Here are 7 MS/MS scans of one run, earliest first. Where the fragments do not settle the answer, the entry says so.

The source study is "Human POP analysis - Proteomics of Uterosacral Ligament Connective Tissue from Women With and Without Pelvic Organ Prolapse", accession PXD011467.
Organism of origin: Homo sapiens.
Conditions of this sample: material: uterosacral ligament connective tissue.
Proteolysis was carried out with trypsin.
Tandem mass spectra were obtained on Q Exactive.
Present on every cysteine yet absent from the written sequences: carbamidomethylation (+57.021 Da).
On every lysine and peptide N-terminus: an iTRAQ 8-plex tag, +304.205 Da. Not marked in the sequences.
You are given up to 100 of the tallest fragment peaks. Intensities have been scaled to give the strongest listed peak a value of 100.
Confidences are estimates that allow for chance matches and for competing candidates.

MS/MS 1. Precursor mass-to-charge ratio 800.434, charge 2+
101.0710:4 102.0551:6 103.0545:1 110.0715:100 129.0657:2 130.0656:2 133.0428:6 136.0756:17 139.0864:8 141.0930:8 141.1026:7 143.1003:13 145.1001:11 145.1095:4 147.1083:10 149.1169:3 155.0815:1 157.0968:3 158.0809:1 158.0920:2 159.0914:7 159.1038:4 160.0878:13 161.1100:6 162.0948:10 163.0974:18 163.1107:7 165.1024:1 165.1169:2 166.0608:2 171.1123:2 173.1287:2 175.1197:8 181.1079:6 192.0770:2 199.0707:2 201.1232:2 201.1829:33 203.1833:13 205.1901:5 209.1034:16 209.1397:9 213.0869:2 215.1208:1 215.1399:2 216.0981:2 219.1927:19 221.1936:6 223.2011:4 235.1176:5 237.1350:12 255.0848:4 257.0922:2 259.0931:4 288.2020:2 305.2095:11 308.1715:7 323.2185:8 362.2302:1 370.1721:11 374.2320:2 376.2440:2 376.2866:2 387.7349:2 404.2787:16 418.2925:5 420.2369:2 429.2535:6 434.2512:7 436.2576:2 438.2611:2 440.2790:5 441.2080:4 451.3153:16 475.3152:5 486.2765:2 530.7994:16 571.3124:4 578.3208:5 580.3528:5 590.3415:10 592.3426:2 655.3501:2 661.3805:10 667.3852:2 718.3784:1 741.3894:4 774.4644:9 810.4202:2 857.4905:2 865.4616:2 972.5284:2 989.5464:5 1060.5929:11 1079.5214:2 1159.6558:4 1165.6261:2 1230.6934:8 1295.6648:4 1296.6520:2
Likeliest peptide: VADALTNAVAHVD
Conf.: very high, 99%
Mods: only the fixed ones
Formula: C62[13C]7H114N19[15N]O23
Intensity explained: 32%
Bond coverage: 9 of 12
Observed mass: 1598.853 Da
Marked peaks: imm. H 110.0715 | b1 404.2787 | y3 370.1721 | b8 1060.5929 | whole tag 305.2095 | b4 661.3805 | b3 590.3415 | b5 774.4644 | b10 1230.6934 | VAH internal 308.1715 | b2 475.3152 | b7 989.5464 | b9 1159.6558 | y4 441.2080 | a1 376.2866 | b6-H2O 857.4905 | b7-NH3 972.5284

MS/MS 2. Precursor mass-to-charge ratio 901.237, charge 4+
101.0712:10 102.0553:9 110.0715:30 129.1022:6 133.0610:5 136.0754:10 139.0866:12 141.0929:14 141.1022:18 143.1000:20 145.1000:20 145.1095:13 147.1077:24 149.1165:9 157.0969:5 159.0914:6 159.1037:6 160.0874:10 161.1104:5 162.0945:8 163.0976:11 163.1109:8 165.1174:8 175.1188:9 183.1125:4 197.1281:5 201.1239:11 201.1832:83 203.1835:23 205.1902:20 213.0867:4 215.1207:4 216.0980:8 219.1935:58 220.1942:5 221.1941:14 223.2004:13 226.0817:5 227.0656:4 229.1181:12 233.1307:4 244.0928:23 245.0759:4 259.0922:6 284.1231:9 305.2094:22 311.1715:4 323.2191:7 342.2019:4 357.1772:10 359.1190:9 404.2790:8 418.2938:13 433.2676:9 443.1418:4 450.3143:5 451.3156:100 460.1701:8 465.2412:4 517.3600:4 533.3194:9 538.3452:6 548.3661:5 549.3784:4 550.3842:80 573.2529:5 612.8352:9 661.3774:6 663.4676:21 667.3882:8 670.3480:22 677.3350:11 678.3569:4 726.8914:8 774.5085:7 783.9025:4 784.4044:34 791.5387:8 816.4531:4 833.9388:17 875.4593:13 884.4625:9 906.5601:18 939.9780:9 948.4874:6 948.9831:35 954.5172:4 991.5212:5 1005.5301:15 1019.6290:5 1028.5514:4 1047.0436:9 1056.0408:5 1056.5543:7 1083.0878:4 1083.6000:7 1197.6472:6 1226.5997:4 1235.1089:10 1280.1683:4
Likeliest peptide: QEDKDDLDVTELTNEDLLDQLVK at M+1
Conf.: very high, 98%
Mods: only the fixed ones
Formula: C134[13C]21H258N37[15N]3O56
Intensity explained: 41%
Bond coverage: 17 of 22
Observed mass: 3600.919 Da (M+1 peak)
Marked peaks: y1 451.3156 | y2 550.3842 | b11^2+ 948.9831 | b8^2+ 784.4044 | whole tag 305.2094 | b6^2+ 670.3480 | y3 663.4676 | y5 906.5601 | b9^2+ 833.9388 | b12^2+ 1005.5301 | b10-H2O^2+ 875.4593 | b3 677.3350 | LDQ internal 357.1772 | imm. Q 101.0712 | b16^2+ 1235.1089 | b11-H2O^2+ 939.9780 | b10^2+ 884.4625 | b13-H2O^2+ 1047.0436 | imm. E 102.0553 | NED internal 359.1190 | b1 433.2676 | b5^2+ 612.8352 | b7^2+ 726.8914 | y4-NH3 774.5085 | y6 1019.6290 | b13^2+ 1056.0408 | b16-NH3^2+ 1226.5997 | DLL internal 342.2019

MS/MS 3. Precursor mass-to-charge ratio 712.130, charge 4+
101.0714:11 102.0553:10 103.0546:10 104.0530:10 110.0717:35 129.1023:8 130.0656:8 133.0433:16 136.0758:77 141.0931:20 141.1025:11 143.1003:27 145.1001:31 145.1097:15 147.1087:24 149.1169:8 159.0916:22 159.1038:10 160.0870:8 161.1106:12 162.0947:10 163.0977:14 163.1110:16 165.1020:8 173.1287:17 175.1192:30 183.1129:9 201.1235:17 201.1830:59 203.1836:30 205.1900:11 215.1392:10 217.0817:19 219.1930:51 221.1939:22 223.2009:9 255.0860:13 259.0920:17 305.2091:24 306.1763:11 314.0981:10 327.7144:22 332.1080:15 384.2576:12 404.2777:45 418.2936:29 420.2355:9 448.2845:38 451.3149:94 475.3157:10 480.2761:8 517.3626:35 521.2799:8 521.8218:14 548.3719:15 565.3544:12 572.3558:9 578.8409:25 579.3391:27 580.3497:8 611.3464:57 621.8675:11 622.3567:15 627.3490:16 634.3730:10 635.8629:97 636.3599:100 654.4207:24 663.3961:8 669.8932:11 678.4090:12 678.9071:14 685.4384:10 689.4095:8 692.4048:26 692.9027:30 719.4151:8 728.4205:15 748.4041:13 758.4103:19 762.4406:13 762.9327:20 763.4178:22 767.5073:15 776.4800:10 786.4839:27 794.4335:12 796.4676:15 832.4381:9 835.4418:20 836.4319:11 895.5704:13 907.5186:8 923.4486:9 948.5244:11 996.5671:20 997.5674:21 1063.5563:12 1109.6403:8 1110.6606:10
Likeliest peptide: VIHLQFNN[Deamidated]IASITDDTFCK
Conf.: low, 45%
Could also be: VIHLQFNNIASITDDTFCK at M+1 (very low, 25%); VIHLQFN[Deamidated]NIASITDDTFCK (very low, 10%); other (very low, 20%)
Observed mass: 2844.491 Da
Marked peaks (best match): b8^2+ 636.3599 | y1 451.3149 | y2 611.3464 | b1 404.2777 | b5^2+ 448.2845 | b2 517.3626 | imm. H 110.0717 | b9^2+ 692.9027 | b7^2+ isotope 579.3391 | b7^2+ 578.8409 | whole tag 305.2091 | b3 654.4207 | b11-NH3^2+ 763.4178 | b3^2+ 327.7144 | b11-H2O^2+ 762.9327 | y3 758.4103 | imm. C(cam) 133.0433 | b8-H2O^2+ 627.3490 | b4 767.5073 | b10^2+ 728.4205 | TDD internal 332.1080 | b6^2+ 521.8218 | b5 895.5704 | b4^2+ 384.2576 | imm. Q 101.0714 | y2^2+ 306.1763 | TDD-H2O internal 314.0981 | b10-H2O^2+ 719.4151

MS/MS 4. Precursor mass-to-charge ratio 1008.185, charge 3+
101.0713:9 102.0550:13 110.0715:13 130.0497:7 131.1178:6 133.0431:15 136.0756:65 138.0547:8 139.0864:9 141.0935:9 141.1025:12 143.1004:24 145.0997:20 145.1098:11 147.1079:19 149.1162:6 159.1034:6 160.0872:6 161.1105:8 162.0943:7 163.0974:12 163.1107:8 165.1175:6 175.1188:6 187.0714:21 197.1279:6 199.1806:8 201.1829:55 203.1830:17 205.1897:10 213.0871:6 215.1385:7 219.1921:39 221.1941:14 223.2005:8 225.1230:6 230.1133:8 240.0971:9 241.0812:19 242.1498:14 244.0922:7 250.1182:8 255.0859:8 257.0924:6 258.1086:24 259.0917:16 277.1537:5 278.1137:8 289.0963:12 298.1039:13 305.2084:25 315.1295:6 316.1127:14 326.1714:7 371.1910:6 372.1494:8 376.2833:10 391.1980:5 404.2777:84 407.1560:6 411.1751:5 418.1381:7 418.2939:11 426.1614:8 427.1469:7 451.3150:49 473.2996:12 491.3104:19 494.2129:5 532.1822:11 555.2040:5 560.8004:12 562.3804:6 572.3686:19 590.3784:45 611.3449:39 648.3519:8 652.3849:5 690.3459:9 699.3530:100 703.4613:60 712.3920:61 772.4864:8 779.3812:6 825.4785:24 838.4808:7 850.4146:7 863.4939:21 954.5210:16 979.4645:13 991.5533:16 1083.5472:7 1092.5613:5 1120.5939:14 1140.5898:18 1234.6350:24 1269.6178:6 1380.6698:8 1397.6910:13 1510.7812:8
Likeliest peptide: VSVLCQENYLIQ[Deamidated]EGEEITCK at M+1
Conf.: high, 85%
Could also be: other (very low, 15%)
Mods: deamidation on Q12
Formula: C116[13C]14H213N31[15N]2O44S2
Intensity explained: 59%
Bond coverage: 18 of 19
Observed mass: 3021.533 Da (M+1 peak)
Marked peaks: b1 404.2777 | imm. Y 136.0756 | y3 712.3920 | b4 703.4613 | y1 451.3150 | b3 590.3784 | y2 611.3449 | whole tag 305.2084 | b8 1234.6350 | QE internal 258.1086 | y4 825.4785 | EG internal 187.0714 | b5 863.4939 | b2 491.3104 | Q[Deamidated]E-H2O internal 241.0812 | b3-H2O 572.3686 | y7 1140.5898 | Q[Deamidated]E internal 259.0917 | y5 954.5210 | b6 991.5533 | imm. C(cam) 133.0431 | b7 1120.5939 | Q[Deamidated]EG internal 316.1127 | b9 1397.6910 | imm. E 102.0550 | Q[Deamidated]EG-H2O internal 298.1039 | b2-H2O 473.2996 | CQ internal 289.0963 | CQEN internal 532.1822 | a1 376.2833 | imm. Q 101.0713 | QE-H2O internal 240.0971 | NY internal 278.1137 | b10 1510.7812 | NY-CO internal 250.1182 | b9-NH3 1380.6698 | QEN internal 372.1494 | QE-CO internal 230.1133 | CQE internal 418.1381 | IT internal 215.1385 | y6 1083.5472 | EN internal 244.0922 | IT-H2O internal 197.1279 | a3 562.3804 | y8 1269.6178 | ENY internal 407.1560 | NYL internal 391.1980 | YL internal 277.1537

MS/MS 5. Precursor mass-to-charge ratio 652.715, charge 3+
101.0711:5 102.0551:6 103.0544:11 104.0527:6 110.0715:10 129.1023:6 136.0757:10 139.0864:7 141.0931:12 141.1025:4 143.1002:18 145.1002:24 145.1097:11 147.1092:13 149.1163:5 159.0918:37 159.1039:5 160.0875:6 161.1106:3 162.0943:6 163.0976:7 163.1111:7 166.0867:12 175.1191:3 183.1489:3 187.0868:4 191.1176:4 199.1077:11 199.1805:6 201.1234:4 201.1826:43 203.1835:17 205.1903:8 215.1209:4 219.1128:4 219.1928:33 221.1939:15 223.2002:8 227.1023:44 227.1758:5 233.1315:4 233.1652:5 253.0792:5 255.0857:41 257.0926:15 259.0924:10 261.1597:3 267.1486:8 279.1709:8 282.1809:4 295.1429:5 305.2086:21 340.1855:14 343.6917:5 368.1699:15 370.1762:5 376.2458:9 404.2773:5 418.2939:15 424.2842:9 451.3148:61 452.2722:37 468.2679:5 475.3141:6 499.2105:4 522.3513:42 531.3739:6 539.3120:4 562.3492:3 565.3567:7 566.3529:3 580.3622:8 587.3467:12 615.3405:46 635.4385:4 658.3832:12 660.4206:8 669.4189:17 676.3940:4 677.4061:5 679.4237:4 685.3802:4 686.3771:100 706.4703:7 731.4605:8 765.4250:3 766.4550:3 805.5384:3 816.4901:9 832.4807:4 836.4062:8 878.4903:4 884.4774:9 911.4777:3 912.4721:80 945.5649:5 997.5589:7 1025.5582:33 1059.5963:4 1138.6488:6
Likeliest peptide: LIEAVDNMLSNK at M+1
Conf.: low, 45%
Could also be: other (low, 55%)
Observed mass: 1955.123 Da (M+1 peak)
Marked peaks: y1 451.3148 | whole tag 305.2086 | b1 418.2939 | b3 660.4206 | b4 731.4605 | y2 565.3567 | imm. E 102.0551 | b2 531.3739 | imm. M 104.0527 | b6 945.5649 | b7 1059.5963 | y5-H2O 878.4903

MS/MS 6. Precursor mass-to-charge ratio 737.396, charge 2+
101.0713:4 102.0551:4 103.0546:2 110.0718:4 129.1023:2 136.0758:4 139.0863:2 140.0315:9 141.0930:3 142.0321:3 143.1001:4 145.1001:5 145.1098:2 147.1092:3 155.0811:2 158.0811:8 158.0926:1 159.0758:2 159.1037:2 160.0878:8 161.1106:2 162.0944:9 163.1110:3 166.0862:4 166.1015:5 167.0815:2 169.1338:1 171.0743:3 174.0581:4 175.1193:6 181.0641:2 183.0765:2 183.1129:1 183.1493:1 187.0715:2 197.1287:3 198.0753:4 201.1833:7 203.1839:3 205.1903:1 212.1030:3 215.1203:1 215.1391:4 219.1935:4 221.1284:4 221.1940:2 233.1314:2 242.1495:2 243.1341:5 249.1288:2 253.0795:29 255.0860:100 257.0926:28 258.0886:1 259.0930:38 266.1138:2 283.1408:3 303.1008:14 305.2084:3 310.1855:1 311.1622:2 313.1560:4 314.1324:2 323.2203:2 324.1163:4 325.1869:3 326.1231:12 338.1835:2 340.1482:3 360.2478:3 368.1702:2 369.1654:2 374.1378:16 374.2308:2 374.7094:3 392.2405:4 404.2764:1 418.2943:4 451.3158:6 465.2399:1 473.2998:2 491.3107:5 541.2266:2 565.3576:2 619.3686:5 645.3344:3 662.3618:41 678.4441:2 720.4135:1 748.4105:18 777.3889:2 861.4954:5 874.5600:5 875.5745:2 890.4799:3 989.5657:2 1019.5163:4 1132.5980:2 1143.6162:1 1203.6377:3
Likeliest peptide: SVQEIQATFF
Conf.: high, 90%
Mods: only the fixed ones
Formula: C61[13C]7H104N15[15N]O20
Intensity explained: 10%
Bond coverage: 8 of 9
Observed mass: 1472.777 Da
Marked peaks: b4 748.4105 | b3 619.3686 | b5 861.4954 | b2 491.3107 | imm. E 102.0551 | y1 166.0862 | imm. Q 101.0713 | b1 392.2405 | y2 313.1560 | b6 989.5657 | b2-H2O 473.2998 | a4 720.4135 | b8-H2O 1143.6162

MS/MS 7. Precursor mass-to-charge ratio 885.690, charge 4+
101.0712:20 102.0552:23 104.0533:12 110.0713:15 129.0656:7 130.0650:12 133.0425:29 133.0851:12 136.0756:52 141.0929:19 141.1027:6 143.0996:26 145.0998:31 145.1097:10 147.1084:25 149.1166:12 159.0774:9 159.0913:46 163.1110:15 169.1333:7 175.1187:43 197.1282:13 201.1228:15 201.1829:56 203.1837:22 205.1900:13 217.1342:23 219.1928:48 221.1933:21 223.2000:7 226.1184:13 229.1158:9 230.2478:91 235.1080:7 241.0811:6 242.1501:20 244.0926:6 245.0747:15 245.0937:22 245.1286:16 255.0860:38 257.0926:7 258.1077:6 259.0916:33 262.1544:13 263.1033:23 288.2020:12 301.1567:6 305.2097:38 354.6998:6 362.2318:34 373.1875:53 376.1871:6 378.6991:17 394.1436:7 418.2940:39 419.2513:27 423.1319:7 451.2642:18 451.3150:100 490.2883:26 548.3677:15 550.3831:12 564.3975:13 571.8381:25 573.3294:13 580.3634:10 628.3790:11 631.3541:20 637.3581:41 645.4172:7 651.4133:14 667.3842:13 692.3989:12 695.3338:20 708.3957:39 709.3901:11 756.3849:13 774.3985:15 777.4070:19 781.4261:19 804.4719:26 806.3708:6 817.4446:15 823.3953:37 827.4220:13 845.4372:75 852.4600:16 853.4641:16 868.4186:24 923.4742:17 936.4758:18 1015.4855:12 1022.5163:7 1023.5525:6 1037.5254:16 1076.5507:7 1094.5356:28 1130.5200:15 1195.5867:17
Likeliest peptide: GPGGNSAPFQLQMFDIVCSTSWANTDK at M+3
Conf.: high, 85%
Could also be: other (very low, 15%)
Mods: only the fixed ones
Formula: C141[13C]14H238N40[15N]2O48S2
Intensity explained: 23%
Bond coverage: 8 of 26
Observed mass: 3538.731 Da (M+3 peak)
Marked peaks: y1 451.3150 | b7 845.4372 | imm. W 159.0913 | whole tag 305.2097 | b1 362.2318 | imm. C(cam) 133.0425 | imm. Q 101.0712 | y4 781.4261 | y5 isotope 853.4641 | y5 852.4600 | a7 817.4446 | b6 774.3985 | b4 573.3294 | y3 667.3842 | b7-H2O 827.4220 | b6-H2O 756.3849 | imm. M 104.0533